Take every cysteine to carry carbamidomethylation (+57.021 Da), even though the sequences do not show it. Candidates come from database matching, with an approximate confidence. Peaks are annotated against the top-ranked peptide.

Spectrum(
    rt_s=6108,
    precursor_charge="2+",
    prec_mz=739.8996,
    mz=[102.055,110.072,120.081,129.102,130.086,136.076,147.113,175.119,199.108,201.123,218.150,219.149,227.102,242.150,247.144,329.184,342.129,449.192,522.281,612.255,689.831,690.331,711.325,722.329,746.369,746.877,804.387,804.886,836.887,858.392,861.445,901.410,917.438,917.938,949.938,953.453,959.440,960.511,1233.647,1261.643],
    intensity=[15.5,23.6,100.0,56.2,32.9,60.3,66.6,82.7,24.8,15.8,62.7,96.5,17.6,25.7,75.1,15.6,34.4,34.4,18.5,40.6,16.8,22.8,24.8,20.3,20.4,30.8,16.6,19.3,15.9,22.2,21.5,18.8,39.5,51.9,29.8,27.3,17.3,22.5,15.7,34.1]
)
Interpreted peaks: 102.055: imm. E, 129.102: y1-H2O, 130.086: y1-NH3, 136.076: imm. Y, 147.113: y1, 201.123: y2-NH3, 218.150: y2, 329.184: y3-H2O, 522.281: b9-H2O 2+, 861.445: b7, 960.511: b8, 1233.647: a11, 1261.643: b11
Suggested sequence: DALRELYVTAEAK - high, 90%
Monoisotopic mass: 1477.7777 Da
Error: +4.7 ppm
Intensity explained: 32%
Bond coverage: 4 of 12
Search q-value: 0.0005
Protein match: TOG domain-containing protein (gcn-1, B3CJ34)
Location: 824-836
Species: Caenorhabditis elegans
Order not shown by the fragments: D1-Y7, T9-E11

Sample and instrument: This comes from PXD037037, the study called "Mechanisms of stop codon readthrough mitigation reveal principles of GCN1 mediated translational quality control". The study covers Caenorhabditis elegans and Homo sapiens. Cleaved with trypsin. The measurements used Q Exactive HF as the mass spectrometer and HCD for fragmentation.